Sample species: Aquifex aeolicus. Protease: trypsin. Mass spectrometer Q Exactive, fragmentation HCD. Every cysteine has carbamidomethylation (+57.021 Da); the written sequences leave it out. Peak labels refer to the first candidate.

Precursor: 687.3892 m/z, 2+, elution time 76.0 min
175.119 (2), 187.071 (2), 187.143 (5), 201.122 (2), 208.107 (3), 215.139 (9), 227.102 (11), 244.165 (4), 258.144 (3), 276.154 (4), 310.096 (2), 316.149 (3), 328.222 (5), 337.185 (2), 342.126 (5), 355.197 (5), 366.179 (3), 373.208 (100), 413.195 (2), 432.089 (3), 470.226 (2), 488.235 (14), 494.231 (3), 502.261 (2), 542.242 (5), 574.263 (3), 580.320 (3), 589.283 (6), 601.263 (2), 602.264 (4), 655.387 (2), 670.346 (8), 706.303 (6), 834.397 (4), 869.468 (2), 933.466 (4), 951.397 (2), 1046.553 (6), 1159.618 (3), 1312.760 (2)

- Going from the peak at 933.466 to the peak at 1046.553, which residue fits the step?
  Observed difference: 113.087. Matching residue: leucine or isoleucine (L/I). Residue mass: 113.084.

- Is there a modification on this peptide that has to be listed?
  Yes, this peptide has oxidation on M10.

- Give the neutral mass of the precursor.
  The expression (m/z − 1.00728) × 2 evaluates to 1372.764 Da.

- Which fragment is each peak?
  y_2 = 276.154, y_4 = 494.231, y_6 = 706.303, y_7 = 834.397, y_8 = 933.466, y_9 = 1046.553, y_10^2 = 580.320, b_2 = 215.139, b_3 = 328.222, y_2-H2O = 258.144, y_8-CH4SO = 869.468, a_2 = 187.143, precursor-CH4SO^2 = 655.387

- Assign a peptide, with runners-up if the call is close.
  TLIIVKPDAM(ox)EK 99%

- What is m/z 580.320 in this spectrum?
  The peak at m/z 580.320 is the ion y_10^2, which here means the last 10 residues (IIVKPDAMEK), charge 2+.

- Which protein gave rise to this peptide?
  Nucleoside diphosphate kinase (ndk, O67528), residues 6 to 17.

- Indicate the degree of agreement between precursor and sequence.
  +0.2 ppm, based on a calculated m/z of 687.3891.

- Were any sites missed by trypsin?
  No site was missed.